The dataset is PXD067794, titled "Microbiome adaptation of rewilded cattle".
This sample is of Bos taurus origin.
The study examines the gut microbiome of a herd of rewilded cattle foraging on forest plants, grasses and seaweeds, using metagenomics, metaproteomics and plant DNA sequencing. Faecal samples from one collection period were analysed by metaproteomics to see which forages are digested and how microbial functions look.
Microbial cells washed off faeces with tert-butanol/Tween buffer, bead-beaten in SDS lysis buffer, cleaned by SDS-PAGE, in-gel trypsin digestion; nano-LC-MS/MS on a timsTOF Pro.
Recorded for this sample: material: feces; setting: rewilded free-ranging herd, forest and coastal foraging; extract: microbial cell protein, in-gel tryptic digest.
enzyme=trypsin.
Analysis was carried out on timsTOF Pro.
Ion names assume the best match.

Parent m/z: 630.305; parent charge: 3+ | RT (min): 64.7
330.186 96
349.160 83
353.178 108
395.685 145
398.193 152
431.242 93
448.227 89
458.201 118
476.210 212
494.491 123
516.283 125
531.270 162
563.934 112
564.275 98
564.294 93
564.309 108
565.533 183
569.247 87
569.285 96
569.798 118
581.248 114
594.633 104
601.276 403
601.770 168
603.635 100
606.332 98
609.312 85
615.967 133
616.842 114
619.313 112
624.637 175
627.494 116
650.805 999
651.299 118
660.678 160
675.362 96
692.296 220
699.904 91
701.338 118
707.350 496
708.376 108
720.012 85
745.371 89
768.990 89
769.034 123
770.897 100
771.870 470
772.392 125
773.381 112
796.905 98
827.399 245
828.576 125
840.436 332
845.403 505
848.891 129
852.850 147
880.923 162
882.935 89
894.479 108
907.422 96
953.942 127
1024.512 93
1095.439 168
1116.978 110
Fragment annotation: 395.685 is y6-H2O^2, 431.242 is y3, 458.201 is b5-H2O, 476.210 is b5, 601.276 is y9^2, 624.637 is parent-NH3^3, 650.805 is y10^2, 707.350 is y11^2, 771.870 is y12^2, 845.403 is y13^2, 880.923 is y14^2, 907.422 is y7
Leading candidate: GAAFELVFM[Oxidation]VM[Oxidation]TEHFK 0.99
Mods: oxidation on M9 and oxidation on M11; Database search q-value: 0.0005; Neutral mass: 1887.893 Da; Order not shown by the fragments: G1-A2, F8-M9, V10-E13, H14-K16